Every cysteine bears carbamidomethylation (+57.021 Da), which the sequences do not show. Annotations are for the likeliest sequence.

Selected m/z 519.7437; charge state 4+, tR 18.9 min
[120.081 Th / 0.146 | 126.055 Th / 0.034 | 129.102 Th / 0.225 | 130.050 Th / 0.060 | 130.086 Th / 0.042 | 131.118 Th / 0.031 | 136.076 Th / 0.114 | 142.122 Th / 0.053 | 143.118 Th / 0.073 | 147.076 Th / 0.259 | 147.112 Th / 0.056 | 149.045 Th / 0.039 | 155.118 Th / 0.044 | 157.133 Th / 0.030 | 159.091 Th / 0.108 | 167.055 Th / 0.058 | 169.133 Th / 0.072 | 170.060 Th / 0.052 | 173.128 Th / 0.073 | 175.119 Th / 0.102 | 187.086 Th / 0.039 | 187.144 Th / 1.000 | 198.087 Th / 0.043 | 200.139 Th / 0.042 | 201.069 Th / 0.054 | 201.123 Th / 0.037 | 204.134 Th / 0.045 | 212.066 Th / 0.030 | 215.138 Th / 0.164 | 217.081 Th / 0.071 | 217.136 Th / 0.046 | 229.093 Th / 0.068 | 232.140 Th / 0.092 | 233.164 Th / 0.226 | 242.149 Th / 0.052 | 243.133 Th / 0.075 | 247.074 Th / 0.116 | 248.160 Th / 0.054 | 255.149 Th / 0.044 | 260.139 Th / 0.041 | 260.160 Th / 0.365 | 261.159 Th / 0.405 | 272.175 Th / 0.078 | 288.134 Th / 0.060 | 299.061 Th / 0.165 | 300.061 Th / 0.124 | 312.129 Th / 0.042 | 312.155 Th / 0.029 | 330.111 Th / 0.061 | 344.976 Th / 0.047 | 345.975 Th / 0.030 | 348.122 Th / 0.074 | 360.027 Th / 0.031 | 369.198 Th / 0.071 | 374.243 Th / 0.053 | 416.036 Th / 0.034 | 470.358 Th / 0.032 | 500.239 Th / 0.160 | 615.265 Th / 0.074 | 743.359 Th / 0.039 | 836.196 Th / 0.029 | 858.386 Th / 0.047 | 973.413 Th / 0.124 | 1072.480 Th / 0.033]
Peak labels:
ion	m/z
y1 +R	175.119
y2 +G	232.140
y3 +H	369.198
y4 +M	500.239
y5 +D	615.265
y6 +K	743.359
y7 +D	858.386
y8 +N(deam)	973.413
y9 +V	1072.480
b2 +TL	215.138
a2	187.144
int MDT-H2O	330.111
int MDT	348.122
Suggested sequence: TLMDTINNTVN(deam)DKDMHGR (0.95)
Theoretical neutral mass: 2074.9412 Da | Precursor mass error: +2.2 ppm | Intensity explained: 33% | Neutral mass: 2074.946 Da | Residues the ladder does not order: T1-L2, M3-T9

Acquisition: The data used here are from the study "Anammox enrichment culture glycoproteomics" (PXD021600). The study covers Candidatus Kuenenia stuttgartensis and Candidatus Brocadia sapporoensis. The sample: material: enrichment culture biomass. The proteins had been digested by trypsin. MS2 spectra: HCD, acquired on Q Exactive.